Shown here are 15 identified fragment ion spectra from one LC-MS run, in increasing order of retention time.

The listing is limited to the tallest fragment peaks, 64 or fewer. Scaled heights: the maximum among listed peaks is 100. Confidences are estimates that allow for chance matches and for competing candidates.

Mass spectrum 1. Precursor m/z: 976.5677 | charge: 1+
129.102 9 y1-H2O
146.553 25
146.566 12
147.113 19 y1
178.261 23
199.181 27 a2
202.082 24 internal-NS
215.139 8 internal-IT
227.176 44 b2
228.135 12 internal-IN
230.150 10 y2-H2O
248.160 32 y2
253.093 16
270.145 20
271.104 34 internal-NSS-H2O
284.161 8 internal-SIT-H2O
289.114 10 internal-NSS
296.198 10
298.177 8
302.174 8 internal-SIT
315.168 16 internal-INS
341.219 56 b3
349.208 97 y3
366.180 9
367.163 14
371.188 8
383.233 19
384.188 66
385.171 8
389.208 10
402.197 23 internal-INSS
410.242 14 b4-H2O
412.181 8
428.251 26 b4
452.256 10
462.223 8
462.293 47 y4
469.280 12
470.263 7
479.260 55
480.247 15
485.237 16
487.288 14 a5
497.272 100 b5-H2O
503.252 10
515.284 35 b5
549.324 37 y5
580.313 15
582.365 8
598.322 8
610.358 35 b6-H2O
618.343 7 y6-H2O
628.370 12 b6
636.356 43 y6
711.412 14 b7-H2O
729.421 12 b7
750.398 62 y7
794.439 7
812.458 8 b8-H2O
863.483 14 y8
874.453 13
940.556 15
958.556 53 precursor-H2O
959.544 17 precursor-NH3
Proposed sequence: IINSSITTK [99%]
Modifications: none
Intensity explained: 69%
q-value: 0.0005
Precursor neutral mass: 975.560 Da

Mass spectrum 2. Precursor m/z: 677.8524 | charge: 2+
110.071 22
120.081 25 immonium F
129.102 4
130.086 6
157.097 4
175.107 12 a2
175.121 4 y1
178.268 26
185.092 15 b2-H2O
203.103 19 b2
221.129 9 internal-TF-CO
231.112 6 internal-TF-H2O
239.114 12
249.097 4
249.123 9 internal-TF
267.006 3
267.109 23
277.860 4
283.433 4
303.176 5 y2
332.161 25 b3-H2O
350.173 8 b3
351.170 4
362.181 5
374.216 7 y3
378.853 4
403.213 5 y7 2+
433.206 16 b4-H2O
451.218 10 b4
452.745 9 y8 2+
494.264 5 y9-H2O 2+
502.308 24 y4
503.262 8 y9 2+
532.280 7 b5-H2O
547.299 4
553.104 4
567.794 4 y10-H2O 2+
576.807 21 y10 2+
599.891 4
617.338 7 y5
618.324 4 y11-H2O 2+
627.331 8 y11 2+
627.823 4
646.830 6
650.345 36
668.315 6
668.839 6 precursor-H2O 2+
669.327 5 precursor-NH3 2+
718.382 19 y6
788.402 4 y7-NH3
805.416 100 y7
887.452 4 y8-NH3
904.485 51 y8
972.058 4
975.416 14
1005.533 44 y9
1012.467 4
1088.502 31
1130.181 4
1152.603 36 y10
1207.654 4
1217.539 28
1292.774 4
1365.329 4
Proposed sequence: TTFTVSTDKAQR [99%]
Modifications: none
Intensity explained: 65%
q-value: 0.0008
Precursor neutral mass: 1353.690 Da

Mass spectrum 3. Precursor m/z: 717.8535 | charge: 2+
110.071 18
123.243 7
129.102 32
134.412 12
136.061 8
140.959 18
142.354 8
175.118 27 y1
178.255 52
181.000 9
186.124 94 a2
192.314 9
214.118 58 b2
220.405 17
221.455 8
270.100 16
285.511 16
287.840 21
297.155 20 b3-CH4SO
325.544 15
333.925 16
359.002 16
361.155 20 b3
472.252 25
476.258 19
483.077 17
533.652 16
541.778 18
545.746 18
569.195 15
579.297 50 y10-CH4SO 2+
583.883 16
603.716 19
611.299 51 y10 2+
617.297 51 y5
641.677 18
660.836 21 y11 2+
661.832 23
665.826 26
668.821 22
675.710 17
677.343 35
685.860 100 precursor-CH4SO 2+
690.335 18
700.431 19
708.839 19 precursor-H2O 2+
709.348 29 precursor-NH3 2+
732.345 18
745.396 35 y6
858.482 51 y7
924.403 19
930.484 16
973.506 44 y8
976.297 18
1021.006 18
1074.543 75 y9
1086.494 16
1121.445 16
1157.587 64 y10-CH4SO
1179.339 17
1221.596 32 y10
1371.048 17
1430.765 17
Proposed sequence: NVM[+15.9949]TDLKNAQER [99%]
Modifications: oxidation on M3
Intensity explained: 51%
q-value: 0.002
Precursor neutral mass: 1433.692 Da

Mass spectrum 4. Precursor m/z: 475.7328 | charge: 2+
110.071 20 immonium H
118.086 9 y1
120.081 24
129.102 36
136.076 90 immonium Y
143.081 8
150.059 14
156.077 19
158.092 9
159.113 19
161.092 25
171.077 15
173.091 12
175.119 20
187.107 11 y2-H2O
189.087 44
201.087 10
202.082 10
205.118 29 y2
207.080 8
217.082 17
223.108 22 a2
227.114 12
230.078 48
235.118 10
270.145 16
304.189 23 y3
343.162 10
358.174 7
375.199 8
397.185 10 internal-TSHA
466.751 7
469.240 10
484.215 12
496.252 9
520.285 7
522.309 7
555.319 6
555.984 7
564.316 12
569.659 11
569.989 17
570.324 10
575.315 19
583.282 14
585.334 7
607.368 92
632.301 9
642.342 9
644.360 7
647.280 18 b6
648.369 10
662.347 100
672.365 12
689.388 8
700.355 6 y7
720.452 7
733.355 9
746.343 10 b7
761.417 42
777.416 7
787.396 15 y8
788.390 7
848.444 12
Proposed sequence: YSTSHAVSV [98%]
Modifications: none
Intensity explained: 23%
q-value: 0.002
Precursor neutral mass: 949.451 Da

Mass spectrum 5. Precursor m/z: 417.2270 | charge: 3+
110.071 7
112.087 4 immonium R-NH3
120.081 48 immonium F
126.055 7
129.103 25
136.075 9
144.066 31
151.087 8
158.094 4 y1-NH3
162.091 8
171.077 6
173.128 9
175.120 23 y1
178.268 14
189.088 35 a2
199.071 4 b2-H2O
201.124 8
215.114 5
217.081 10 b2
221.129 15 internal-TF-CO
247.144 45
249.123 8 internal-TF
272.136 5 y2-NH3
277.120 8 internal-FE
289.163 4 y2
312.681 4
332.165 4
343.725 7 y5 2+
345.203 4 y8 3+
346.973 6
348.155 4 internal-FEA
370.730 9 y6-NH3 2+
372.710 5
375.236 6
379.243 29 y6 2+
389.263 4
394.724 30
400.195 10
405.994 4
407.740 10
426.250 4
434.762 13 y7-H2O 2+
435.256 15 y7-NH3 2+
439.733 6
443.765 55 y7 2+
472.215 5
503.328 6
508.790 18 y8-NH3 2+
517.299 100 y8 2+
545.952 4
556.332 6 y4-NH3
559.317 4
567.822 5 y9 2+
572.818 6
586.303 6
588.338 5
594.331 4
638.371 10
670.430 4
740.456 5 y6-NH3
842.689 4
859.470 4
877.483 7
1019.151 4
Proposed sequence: DTFEALKRNR [99%]
Modifications: none
Intensity explained: 56%
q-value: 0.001
Precursor neutral mass: 1248.659 Da

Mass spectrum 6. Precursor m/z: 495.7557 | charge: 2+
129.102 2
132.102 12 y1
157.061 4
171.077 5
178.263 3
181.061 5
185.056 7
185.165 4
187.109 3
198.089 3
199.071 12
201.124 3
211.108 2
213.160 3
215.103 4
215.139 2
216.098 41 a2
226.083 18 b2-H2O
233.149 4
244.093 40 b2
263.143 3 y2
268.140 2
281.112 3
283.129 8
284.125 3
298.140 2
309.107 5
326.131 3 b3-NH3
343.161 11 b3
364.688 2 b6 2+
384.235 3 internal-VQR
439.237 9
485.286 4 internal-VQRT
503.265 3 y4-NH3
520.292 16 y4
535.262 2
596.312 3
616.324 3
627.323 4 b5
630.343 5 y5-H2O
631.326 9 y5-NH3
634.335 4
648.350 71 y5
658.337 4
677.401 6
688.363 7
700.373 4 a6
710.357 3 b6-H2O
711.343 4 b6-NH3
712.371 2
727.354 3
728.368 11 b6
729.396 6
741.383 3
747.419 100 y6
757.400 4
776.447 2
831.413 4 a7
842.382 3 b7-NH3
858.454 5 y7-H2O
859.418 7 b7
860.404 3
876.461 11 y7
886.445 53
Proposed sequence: NEVQRTML [99%]
Modifications: none
Intensity explained: 66%
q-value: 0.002
Precursor neutral mass: 989.497 Da

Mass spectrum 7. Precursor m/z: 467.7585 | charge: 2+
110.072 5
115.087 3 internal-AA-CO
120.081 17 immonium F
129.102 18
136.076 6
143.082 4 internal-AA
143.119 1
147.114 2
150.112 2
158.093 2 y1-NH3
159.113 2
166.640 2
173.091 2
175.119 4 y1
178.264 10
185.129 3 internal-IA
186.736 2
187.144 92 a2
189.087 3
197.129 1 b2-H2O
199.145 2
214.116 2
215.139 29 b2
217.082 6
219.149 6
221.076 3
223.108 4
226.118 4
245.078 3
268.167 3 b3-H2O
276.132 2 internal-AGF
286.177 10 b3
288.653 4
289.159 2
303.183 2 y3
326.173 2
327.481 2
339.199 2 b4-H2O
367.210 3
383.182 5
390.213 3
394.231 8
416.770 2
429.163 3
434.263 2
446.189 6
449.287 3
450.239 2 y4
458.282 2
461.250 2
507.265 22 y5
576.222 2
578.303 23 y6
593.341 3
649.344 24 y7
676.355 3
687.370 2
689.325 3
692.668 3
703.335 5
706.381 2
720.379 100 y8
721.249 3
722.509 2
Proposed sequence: TIAAAGFAGR [99%]
Modifications: none
Intensity explained: 68%
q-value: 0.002
Precursor neutral mass: 933.502 Da

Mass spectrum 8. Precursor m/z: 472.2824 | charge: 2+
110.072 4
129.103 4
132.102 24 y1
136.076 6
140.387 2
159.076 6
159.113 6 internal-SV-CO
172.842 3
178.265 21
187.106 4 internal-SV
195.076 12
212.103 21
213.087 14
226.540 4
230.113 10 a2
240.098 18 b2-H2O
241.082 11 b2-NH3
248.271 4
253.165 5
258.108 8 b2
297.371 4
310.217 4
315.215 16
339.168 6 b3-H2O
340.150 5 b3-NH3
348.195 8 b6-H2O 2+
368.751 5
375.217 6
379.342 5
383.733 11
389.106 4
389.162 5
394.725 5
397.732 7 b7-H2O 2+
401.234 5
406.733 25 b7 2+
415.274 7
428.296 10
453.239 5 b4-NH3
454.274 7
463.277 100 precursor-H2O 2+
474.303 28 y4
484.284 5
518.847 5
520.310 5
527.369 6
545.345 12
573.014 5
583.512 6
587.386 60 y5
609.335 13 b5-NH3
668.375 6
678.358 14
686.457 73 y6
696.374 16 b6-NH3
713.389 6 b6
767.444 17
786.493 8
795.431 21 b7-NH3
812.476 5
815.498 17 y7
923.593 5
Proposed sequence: QEVIRSVL [99%]
Modifications: none
Intensity explained: 61%
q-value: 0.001
Precursor neutral mass: 942.550 Da

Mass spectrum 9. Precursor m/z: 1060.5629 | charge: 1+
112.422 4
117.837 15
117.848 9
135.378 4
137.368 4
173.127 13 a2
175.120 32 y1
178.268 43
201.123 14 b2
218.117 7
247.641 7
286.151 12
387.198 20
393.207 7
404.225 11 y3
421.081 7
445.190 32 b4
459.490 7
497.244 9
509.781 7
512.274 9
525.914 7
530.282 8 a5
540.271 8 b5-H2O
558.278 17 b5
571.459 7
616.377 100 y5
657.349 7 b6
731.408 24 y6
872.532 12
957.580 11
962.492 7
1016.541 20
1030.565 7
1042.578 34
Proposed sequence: SIEDIVTQR [99%]
Modifications: none
Intensity explained: 49%
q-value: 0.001
Precursor neutral mass: 1059.556 Da

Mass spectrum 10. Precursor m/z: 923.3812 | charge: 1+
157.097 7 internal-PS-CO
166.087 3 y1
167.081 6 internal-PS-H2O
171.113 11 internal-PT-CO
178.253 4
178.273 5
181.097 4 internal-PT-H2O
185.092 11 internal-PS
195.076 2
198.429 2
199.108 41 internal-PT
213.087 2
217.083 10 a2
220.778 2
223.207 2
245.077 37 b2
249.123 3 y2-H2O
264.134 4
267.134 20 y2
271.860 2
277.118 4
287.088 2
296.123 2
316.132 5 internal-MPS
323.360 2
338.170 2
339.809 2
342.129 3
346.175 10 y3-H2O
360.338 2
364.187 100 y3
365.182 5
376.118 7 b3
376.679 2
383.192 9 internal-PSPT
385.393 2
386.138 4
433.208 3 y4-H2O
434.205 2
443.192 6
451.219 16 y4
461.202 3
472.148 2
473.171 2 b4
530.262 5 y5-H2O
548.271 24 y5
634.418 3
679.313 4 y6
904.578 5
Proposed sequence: DEMPSPTF [99%]
Modifications: none
Intensity explained: 81%
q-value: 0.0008
Precursor neutral mass: 922.374 Da

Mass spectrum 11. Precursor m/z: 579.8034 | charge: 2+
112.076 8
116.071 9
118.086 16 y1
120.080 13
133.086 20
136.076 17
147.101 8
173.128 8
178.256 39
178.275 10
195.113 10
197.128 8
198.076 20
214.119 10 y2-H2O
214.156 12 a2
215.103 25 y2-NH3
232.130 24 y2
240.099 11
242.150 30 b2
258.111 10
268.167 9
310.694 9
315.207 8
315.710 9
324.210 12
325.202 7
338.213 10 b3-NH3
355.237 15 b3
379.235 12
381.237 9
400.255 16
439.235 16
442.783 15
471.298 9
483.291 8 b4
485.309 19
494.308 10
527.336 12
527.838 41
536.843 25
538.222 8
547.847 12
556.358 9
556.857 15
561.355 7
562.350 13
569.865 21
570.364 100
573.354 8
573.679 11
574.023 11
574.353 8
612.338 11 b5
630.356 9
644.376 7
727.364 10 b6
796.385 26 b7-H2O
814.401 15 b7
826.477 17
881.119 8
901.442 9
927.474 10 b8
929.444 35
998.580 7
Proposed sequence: QLLQEDSLNV [99%]
Modifications: none
Intensity explained: 23%
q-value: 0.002
Precursor neutral mass: 1157.592 Da

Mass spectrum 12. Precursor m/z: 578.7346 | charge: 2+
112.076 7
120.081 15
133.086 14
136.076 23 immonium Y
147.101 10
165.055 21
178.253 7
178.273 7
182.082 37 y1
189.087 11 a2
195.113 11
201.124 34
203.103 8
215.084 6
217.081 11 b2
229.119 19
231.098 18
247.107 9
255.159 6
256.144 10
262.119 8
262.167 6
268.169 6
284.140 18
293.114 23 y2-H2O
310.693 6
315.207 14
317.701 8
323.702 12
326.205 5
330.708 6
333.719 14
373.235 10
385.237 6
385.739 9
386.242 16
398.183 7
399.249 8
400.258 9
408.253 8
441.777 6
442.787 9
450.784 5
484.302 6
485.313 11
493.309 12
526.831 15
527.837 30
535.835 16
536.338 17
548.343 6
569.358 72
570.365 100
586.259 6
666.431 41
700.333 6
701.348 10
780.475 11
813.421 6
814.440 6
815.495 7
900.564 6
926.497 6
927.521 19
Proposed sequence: SENPWMTEY [85%]
Modifications: none
Intensity explained: 11%
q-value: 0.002
Precursor neutral mass: 1155.455 Da

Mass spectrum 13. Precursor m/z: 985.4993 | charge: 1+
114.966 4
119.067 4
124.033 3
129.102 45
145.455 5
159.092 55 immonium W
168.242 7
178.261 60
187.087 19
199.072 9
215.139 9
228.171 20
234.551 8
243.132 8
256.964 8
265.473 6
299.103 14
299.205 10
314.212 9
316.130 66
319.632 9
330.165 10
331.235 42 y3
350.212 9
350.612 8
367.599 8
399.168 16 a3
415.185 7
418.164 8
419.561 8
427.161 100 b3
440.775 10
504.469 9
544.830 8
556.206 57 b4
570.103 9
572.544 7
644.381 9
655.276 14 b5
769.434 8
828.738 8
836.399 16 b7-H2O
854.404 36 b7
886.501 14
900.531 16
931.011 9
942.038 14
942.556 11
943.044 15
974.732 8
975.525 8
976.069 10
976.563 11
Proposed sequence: [-17.0265]-QEWEVKAL [95%]
Modifications: cyclisation to pyroglutamate on the N-terminus
Intensity explained: 37%
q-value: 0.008
Precursor neutral mass: 984.492 Da

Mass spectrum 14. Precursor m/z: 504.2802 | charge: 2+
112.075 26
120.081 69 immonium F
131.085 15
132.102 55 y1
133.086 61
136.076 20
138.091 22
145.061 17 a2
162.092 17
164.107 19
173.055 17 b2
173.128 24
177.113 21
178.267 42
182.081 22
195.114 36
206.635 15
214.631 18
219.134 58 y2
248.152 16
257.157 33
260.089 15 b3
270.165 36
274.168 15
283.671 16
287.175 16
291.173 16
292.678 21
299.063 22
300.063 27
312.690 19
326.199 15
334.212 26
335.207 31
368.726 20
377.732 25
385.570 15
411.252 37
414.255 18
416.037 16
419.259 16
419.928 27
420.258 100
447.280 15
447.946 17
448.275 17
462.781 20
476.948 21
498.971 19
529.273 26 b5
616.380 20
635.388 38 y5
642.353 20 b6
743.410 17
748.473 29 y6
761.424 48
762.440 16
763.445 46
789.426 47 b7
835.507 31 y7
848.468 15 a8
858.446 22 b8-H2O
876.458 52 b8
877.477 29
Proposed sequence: DGSIRIFSL [99%]
Modifications: none
Intensity explained: 29%
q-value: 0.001
Precursor neutral mass: 1006.546 Da

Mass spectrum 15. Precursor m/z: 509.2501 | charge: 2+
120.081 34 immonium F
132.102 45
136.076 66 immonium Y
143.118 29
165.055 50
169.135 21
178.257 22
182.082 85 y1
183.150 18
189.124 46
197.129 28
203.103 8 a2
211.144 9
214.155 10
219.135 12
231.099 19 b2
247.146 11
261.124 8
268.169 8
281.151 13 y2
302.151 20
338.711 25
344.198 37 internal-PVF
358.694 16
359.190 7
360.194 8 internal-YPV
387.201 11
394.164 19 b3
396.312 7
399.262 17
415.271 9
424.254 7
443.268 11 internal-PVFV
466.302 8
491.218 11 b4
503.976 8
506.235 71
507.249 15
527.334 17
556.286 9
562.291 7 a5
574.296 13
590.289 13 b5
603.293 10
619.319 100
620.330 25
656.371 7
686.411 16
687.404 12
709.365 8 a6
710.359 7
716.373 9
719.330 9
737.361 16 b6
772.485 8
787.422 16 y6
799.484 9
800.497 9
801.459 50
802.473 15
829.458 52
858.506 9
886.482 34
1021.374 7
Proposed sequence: TEYPVFVY [98%]
Modifications: none
Intensity explained: 28%
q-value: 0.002
Precursor neutral mass: 1016.486 Da

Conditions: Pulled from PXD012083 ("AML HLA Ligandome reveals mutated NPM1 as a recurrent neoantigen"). Organism: Homo sapiens. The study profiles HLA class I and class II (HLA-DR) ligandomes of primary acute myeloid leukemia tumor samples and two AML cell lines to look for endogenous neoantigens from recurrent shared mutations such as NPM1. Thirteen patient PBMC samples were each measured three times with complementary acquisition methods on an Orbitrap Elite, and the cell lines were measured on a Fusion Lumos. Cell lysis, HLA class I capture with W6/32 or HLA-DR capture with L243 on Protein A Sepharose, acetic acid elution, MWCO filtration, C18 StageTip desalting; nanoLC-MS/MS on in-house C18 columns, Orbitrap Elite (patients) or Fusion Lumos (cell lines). Sample details: clinical group: acute myeloid leukemia; extract: HLA-bound peptides (immunoprecipitation). Was there a digestion step? No, the peptides were measured without protease treatment. Frag. method: HCD.